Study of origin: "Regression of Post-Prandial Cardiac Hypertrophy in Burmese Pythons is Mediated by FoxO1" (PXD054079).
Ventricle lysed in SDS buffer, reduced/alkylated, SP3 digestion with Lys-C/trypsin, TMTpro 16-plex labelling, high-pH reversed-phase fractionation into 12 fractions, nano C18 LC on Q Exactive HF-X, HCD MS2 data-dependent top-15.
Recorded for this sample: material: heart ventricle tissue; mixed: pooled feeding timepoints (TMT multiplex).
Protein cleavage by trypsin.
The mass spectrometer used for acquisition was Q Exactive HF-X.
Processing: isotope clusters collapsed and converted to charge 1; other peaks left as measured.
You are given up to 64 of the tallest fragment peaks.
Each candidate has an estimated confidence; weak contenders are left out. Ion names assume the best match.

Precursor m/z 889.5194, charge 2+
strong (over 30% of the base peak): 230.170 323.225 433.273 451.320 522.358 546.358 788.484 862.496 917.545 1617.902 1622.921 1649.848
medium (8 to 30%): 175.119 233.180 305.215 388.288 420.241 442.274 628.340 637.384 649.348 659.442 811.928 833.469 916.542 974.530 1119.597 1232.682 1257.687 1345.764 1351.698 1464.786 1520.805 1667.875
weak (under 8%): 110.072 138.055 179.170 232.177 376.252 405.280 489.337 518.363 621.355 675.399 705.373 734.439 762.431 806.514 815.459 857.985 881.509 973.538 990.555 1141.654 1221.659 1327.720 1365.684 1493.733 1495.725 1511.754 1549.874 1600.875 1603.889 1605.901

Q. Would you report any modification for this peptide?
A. Yes (a TMTpro tag on the N-terminus and a TMTpro tag on K10).

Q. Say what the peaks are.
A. y1 +K[+304.2071] = 451.320, y2 +A = 522.358, y3 +D = 637.384, y5 +PQ = 862.496, y6 +Q = 990.555, y7 +E = 1119.597, y8 +L = 1232.682, y9 +L = 1345.764, b1 +[+304.2071]-Q = 433.273, b2 +L = 546.358, b3 +L = 659.442, b4 +E = 788.484, b5 +Q = 916.542, b7 +PQ = 1141.654, b9 +DA = 1327.720, a1 = 405.280, a2 = 518.363, tag ion = 305.215

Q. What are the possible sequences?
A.
1) [+304.2071]-QLLEQPQDAK[+304.2071] (secure)

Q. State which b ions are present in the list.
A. b1, b2, b3, b4, b5, b7 and b9.

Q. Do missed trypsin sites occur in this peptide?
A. The peptide contains none.

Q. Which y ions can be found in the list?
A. y1, y2, y3, y5, y6, y7, y8 and y9.

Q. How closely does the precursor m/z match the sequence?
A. theoretical_mz=889.5188; error=+0.6 ppm.